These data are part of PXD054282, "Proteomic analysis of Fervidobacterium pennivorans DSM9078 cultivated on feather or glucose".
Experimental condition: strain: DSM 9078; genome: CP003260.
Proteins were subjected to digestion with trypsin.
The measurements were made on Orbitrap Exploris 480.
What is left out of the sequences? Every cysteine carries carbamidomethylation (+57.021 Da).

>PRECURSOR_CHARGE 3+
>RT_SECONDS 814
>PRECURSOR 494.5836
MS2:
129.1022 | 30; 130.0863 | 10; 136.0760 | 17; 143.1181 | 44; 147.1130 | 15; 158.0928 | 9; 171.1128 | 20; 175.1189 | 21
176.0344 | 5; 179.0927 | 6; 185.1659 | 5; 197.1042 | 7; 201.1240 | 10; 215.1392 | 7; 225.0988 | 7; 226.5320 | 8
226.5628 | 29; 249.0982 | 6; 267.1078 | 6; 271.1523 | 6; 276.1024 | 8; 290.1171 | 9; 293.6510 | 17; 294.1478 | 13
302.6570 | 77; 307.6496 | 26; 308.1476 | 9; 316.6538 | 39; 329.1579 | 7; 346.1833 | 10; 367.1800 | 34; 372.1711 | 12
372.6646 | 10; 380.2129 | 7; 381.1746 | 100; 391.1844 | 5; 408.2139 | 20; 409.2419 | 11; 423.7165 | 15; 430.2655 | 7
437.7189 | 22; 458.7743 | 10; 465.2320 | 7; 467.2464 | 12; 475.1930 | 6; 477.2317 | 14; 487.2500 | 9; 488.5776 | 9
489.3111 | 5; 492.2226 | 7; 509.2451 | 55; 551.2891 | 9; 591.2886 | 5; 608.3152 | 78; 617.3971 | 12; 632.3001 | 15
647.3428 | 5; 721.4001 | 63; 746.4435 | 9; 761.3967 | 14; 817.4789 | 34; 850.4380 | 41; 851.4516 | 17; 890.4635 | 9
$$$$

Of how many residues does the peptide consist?
Peptide length = 12 residues.

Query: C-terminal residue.
R, that is, arginine.

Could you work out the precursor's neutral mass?
1480.729 Da, calculated as (m/z − 1.00728) × 3.

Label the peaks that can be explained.
y1 +R 175.1189 | y3 +NG 346.1833 | y4 +Y 509.2451 | y5 +V 608.3152 | y6 +I 721.4001 | y7 +E 850.4380 | b2 +RN 271.1523 | b3 +H 408.2139 | b5 +SH 632.3001 | b5++ 316.6538 | b6++ +E 381.1746 | b7++ +I 437.7189 | b8++ +V 487.2500 | y1-NH3 158.0928 | y3-NH3 329.1579 | y4-NH3 492.2226 | y5-NH3 591.2886 | b3-NH3 391.1844 | b4-H2O 477.2317 | b5-H2O++ 307.6496 | b6-H2O++ 372.1711 | b6-NH3++ 372.6646 | a3 380.2129 | precursor-H2O+++ 488.5776 | int HS-CO 197.1042 | int HS 225.0988 | int HE-H2O 249.0982 | int HE 267.1078 | imm. Y 136.0760

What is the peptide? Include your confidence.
{"RNHSHEIVYNGR": "very high"}

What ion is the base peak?
m/z 381.1746 is labelled b6++, which refers to the first 6 residues (RNHSHE), charge 2+.

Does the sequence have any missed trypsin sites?
1: after R1.